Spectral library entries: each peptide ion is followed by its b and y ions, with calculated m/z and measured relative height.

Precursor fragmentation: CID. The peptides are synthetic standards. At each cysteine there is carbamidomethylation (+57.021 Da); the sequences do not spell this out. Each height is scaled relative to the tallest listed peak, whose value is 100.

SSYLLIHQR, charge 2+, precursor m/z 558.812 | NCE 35
• 175.071=8 b2
• 175.119=8 y1
• 277.164=5 y4^2
• 303.178=21 y2
• 333.706=5 y5^2
• 338.135=25 b3
• 390.248=18 y6^2
• 407.727=1 b7^2
• 440.236=100 y3
• 451.219=22 b4
• 471.756=40 b8^2
• 471.780=40 y7^2
• 515.296=16 y8^2
• 553.320=87 y4
• 564.303=7 b5
• 666.405=89 y5
• 677.387=12 b6
• 779.489=29 y6
• 814.446=17 b7
• 942.504=10 b8
• 942.552=10 y7
• 1029.584=1 y8

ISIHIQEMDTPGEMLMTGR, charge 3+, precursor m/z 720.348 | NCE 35
• 226.137=1 b4^2
• 232.140=3 y2
• 289.160=2 y5^2
• 314.207=1 b3
• 333.188=11 y3
• 354.680=1 y6^2
• 411.229=3 b7^2
• 419.202=1 y7^2
• 451.266=3 b4
• 464.229=35 y4
• 496.239=100 y9^2
• 534.263=6 b9^2
• 546.762=9 y10^2
• 564.350=5 b5
• 577.313=24 y5
• 584.787=31 b10^2
• 604.276=3 y11^2
• 633.313=5 b11^2
• 661.824=7 b12^2
• 669.796=6 y12^2
• 692.409=17 b6
• 708.353=58 y6
• 726.345=4 b13^2
• 734.317=4 y13^2
• 791.866=27 b14^2
• 798.347=5 y14^2
• 821.452=8 b7
• 837.396=9 y7
• 848.408=29 b15^2
• 854.889=5 y15^2
• 894.417=18 y8
• 913.928=9 b16^2
• 923.418=3 y16^2
• 952.492=8 b8
• 964.452=10 b17^2
• 991.470=33 y9
• 1023.476=2 y18^2
• 1067.519=10 b9
• 1092.518=4 y10
• 1168.567=31 b10
• 1207.545=2 y11
• 1265.620=1 b11
• 1322.641=1 b12
• 1451.683=1 b13

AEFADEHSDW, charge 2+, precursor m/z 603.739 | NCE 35
• 201.087=26 b2
• 205.097=19 y1
• 320.124=5 y2
• 337.132=1 y5^2
• 348.155=24 b3
• 407.156=4 y3
• 419.193=15 b4
• 430.164=1 y7^2
• 444.180=2 b8^2
• 501.694=14 b9^2
• 503.699=92 y8^2
• 534.219=10 b5
• 544.215=11 y4
• 568.220=7 y9^2
• 663.262=5 b6
• 673.258=18 y5
• 788.285=48 y6
• 800.321=7 b7
• 859.322=52 y7
• 887.353=9 b8
• 1002.380=52 b9
• 1006.390=100 y8
• 1135.433=1 y9

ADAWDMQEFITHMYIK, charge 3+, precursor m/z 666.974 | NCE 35
• 187.071=1 b2
• 212.134=1 y3^2
• 258.108=4 b3
• 260.197=1 y2
• 346.183=1 y5^2
• 423.260=1 y3
• 444.188=3 b4
• 453.249=2 y7^2
• 554.301=2 y4
• 559.215=3 b5
• 591.305=1 y9^2
• 655.334=6 y10^2
• 690.255=1 b6
• 691.360=1 y5
• 720.854=13 y11^2
• 778.368=100 y12^2
• 792.407=1 y6
• 818.314=1 b7
• 870.363=1 b14^2
• 871.407=59 y13^2
• 906.926=47 y14^2
• 926.905=1 b15^2
• 947.356=1 b8
• 964.440=10 y15^2
• 1052.560=1 y8
• 1094.425=1 b9
• 1181.602=1 y9
• 1207.509=1 b10
• 1555.728=1 y12
• 1576.656=1 b13

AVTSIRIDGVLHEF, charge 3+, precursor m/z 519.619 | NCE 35
• 166.086=1 y1
• 171.113=9 b2
• 272.160=3 b3
• 273.140=1 y4^2
• 295.129=1 y2
• 314.692=1 b6^2
• 351.184=1 y6^2
• 359.193=1 b4
• 371.235=1 b7^2
• 408.698=1 y7^2
• 428.748=2 b8^2
• 432.188=1 y3
• 457.259=16 b9^2
• 465.240=6 y8^2
• 472.277=1 b5
• 506.793=1 b10^2
• 543.291=7 y9^2
• 545.272=5 y4
• 563.335=1 b11^2
• 599.833=8 y10^2
• 628.378=1 b6
• 631.864=1 b12^2
• 643.349=16 y11^2
• 644.340=14 y5
• 693.872=100 y12^2
• 696.386=5 b13^2
• 701.362=5 y6
• 741.462=1 b7
• 743.407=1 y13^2
• 816.389=2 y7
• 856.489=1 b8
• 913.510=1 b9
• 929.473=1 y8
• 1012.579=1 b10
• 1085.574=1 y9
• 1125.663=1 b11
• 1285.690=1 y11

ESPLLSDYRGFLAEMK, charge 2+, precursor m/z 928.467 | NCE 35
• 278.153=1 y2
• 314.135=6 b3
• 407.196=1 y3
• 427.219=15 b4
• 476.258=1 y8^2
• 478.233=1 y4
• 531.267=1 b9^2
• 540.303=24 b5
• 559.777=1 b10^2
• 591.317=1 y5
• 615.303=1 y10^2
• 627.335=3 b6
• 633.312=1 b11^2
• 715.361=4 y12^2
• 725.372=2 b13^2
• 738.385=2 y6
• 742.362=3 b7
• 771.903=10 y13^2
• 795.407=2 y7
• 820.429=4 y14^2
• 855.414=3 b15^2
• 951.508=1 y8
• 1061.526=15 b9
• 1114.571=1 y9
• 1118.548=1 b10
• 1229.598=1 y10
• 1265.616=1 b11
• 1316.630=100 y11
• 1429.714=25 y12
• 1542.798=5 y13
• 1578.780=1 b14
• 1709.820=1 b15
• 1726.883=1 y15

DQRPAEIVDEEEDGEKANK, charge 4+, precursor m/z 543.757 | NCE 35
• 154.101=1 y4^3
• 197.115=1 y5^3
• 216.122=1 y6^3
• 244.093=4 b2
• 249.127=1 b4^2
• 261.156=1 y2
• 284.646=2 b5^2
• 295.169=1 y5^2
• 297.479=1 y8^3
• 323.680=2 y6^2
• 332.193=1 y3
• 340.493=2 y9^3
• 349.167=9 b6^2
• 381.193=2 y7^2
• 383.507=3 y10^3
• 400.194=4 b3
• 405.709=38 b7^2
• 421.849=5 y11^3
• 445.714=3 y8^2
• 454.872=54 y12^3
• 455.243=54 b8^2
• 460.288=2 y4
• 492.567=13 y13^3
• 497.247=1 b4
• 510.236=19 y9^2
• 512.757=9 b9^2
• 535.581=10 y14^3
• 559.260=1 y15^3
• 568.284=4 b5
• 574.757=23 y10^2
• 577.278=4 b10^2
• 589.330=2 y5
• 591.611=4 y16^3
• 614.278=3 b16^3
• 632.270=100 y11^2
• 637.957=7 b17^3
• 641.799=3 b11^2
• 643.645=15 y17^3
• 646.352=3 y6
• 675.971=3 b18^3
• 681.805=88 y12^2
• 686.331=4 y18^3
• 697.326=27 b6
• 706.320=3 b12^2
• 738.347=17 y13^2
• 761.379=1 y7
• 763.834=1 b13^2
• 792.345=1 b14^2
• 802.868=2 y14^2
• 810.410=28 b7
• 838.386=1 y15^2
• 856.866=1 b15^2
• 886.913=1 y16^2
• 890.421=1 y8
• 909.479=3 b8
• 920.913=1 b16^2
• 956.432=1 b17^2
• 1013.453=1 b18^2
• 1019.464=1 y9
• 1024.506=1 b9
• 1153.548=1 b10

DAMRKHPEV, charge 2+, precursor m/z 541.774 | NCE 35
• 187.071=2 b2
• 241.124=1 y4^2
• 247.129=2 y2
• 301.658=1 b5^2
• 344.182=80 y3
• 383.222=2 y6^2
• 418.713=4 b7^2
• 448.742=12 y7^2
• 474.213=8 b4
• 481.241=10 y4
• 483.235=48 b8^2
• 484.261=80 y8^2
• 602.308=64 b5
• 609.336=5 y5
• 739.367=100 b6
• 967.514=2 y8

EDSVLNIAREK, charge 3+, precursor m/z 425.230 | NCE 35
• 138.581=1 y2^2
• 147.113=2 y1
• 216.632=3 y3^2
• 245.077=1 b2
• 252.150=9 y4^2
• 276.155=2 y2
• 308.692=18 y5^2
• 332.109=1 b3
• 365.714=100 y6^2
• 431.177=1 b4
• 432.257=3 y3
• 471.790=17 y8^2
• 503.294=25 y4
• 515.306=48 y9^2
• 544.261=3 b5
• 564.288=1 b10^2
• 572.820=5 y10^2
• 616.378=26 y5
• 658.304=1 b6
• 730.421=5 y6
• 771.388=1 b7

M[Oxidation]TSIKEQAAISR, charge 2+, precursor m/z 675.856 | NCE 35
• 249.090=19 b2
• 262.151=11 y2
• 323.188=1 y6^2
• 336.122=4 b3
• 353.676=1 b6^2
• 375.235=11 y3
• 417.705=1 b7^2
• 446.272=16 y4
• 449.206=4 b4
• 451.756=16 y8^2
• 488.742=1 b9^2
• 508.298=8 y9^2
• 517.309=24 y5
• 545.284=1 b10^2
• 551.814=32 y10^2
• 577.301=2 b5
• 588.800=1 b11^2
• 602.338=10 y11^2
• 645.368=59 y6
• 706.344=7 b6
• 774.410=100 y7
• 834.403=4 b7
• 902.505=82 y8
• 905.440=4 b8
• 976.477=4 b9
• 1015.589=22 y9
• 1089.561=7 b10
• 1102.621=18 y10
• 1176.593=2 b11
• 1203.669=3 y11

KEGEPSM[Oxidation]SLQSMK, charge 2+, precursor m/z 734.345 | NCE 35
• 258.145=5 b2
• 278.153=1 y2
• 315.166=2 b3
• 347.184=1 y6^2
• 365.185=5 y3
• 388.168=3 b7^2
• 444.209=9 b4
• 464.217=2 y8^2
• 488.226=3 b9^2
• 493.244=4 y4
• 512.744=3 y9^2
• 541.262=1 b5
• 552.255=1 b10^2
• 577.265=6 y10^2
• 595.772=1 b11^2
• 605.776=5 y11^2
• 606.328=8 y5
• 628.294=5 b6
• 661.292=9 b12^2
• 670.297=100 y12^2
• 693.360=18 y6
• 775.329=1 b7
• 862.361=1 b8
• 927.427=1 y8
• 975.445=2 b9
• 1024.480=33 y9
• 1103.504=3 b10
• 1153.523=1 y10
• 1190.536=2 b11
• 1210.544=10 y11
• 1321.576=7 b12
• 1339.587=6 y12

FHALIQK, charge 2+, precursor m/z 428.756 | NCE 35
• 147.113=4 y1
• 235.132=1 b4^2
• 251.173=1 y4^2
• 275.171=3 y2
• 285.135=76 b2
• 291.674=1 b5^2
• 355.221=55 y6^2
• 355.703=55 b6^2
• 356.172=15 b3
• 388.255=5 y3
• 469.256=5 b4
• 501.340=11 y4
• 572.377=100 y5
• 582.340=10 b5
• 709.436=2 y6
• 710.398=14 b6

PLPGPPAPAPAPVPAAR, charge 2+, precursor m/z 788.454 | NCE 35
• 246.156=1 y2
• 308.197=1 b3
• 317.193=1 y3
• 365.218=1 b4
• 389.732=1 y8^2
• 414.246=2 y4
• 425.251=1 y9^2
• 462.271=1 b5
• 473.777=1 y10^2
• 509.296=1 y11^2
• 513.314=1 y5
• 557.822=1 y12^2
• 559.324=1 b6
• 606.348=19 y13^2
• 610.367=1 y6
• 630.361=1 b7
• 634.859=1 y14^2
• 681.404=1 y7
• 683.385=100 y15^2
• 727.414=1 b8
• 739.928=3 y16^2
• 778.457=3 y8
• 798.451=1 b9
• 849.494=1 y9
• 895.504=1 b10
• 946.547=7 y10
• 966.541=1 b11
• 1017.584=1 y11
• 1063.594=1 b12
• 1114.637=2 y12
• 1162.662=1 b13
• 1211.690=2 y13
• 1259.715=1 b14
• 1268.711=1 y14
• 1330.752=1 b15
• 1365.764=1 y15
• 1401.789=1 b16
• 1478.848=1 y16